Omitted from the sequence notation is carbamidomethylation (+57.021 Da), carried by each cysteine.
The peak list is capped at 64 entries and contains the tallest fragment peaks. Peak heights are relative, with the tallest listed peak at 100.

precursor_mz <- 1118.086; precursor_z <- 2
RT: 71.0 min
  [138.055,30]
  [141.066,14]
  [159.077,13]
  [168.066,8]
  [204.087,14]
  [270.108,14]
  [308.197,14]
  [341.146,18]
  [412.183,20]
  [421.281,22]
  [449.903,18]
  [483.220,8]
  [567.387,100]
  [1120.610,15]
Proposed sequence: GTEAAAGTLTEITAYSMPPIIK (prob. 60%)
Fragment assignments:
  [138.055,30] (?)
  [141.066,14] (b2-H2O)
  [159.077,13] (b2)
  [168.066,8] (?)
  [204.087,14] (?)
  [270.108,14] (b3-H2O)
  [308.197,14] (int. PPI)
  [341.146,18] (b4-H2O)
  [412.183,20] (b5-H2O)
  [421.281,22] (int. PPII)
  [449.903,18] (?)
  [483.220,8] (b6-H2O)
  [567.387,100] (y5)
  [1120.610,15] (y10)

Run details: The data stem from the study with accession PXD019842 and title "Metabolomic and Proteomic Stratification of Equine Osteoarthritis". Sample: Equus caballus. Sample details: material: synovial fluid; extract: ProteoMiner depleted. Digestion was done with trypsin. For these measurements the instrument was Q Exactive.